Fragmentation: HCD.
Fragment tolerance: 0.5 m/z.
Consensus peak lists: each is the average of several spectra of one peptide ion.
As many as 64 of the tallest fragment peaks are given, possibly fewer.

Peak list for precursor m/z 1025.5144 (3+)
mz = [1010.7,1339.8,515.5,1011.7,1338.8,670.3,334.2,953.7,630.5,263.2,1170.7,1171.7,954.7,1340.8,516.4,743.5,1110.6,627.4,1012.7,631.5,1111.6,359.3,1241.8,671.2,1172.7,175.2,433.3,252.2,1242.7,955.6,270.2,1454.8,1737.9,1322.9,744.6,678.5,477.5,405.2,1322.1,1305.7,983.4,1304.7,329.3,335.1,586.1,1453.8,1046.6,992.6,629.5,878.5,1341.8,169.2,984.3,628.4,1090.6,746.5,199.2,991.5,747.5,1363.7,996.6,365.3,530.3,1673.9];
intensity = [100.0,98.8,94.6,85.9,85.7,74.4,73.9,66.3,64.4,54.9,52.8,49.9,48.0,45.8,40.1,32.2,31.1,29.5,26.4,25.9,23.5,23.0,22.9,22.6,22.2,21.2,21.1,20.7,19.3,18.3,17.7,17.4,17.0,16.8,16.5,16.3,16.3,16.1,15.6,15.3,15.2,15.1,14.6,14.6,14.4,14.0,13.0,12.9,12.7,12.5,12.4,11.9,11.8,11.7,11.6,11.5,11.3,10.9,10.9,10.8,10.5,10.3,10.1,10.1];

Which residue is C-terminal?
Arginine, R.

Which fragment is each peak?
175.2 y1+ | 359.3 y3+ | 515.5 y5+ | 630.5 y6+ | 743.5 y7+ | 953.7 y9+ | 477.5 y9++ | 1010.7 y10+ | 1170.7 y11+ | 586.1 y11++ | 1241.8 y12+ | 1338.8 y13+ | 670.3 y13++ | 1453.8 y14+ | 983.4 y19++ | 1322.1 y25++ | 263.2 b2+ | 334.2 b3+ | 433.3 b4+ | 746.5 b7+ | 996.6 b9+ | 1110.6 b10+ | 1363.7 b13+ | 270.2 y2-H2O+ | 992.6 y10-H2O+ | 629.5 b6-H2O+ | 405.2 a4+ | 516.4 y5+ isotope | 631.5 y6+ isotope | 744.6 y7+ isotope | 954.7 y9+ isotope | 1111.6 b10+ isotope | 1242.7 y12+ isotope

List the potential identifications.
M(+15.99)DAVTLVIHNPGVEEDPAC(+57.02)GPLIDGVAIR
P(correct): 0.99
Other contenders: none

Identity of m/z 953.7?
m/z 953.7, ion y9+, the last 9 residues (PLIDGVAIR), charge 1+.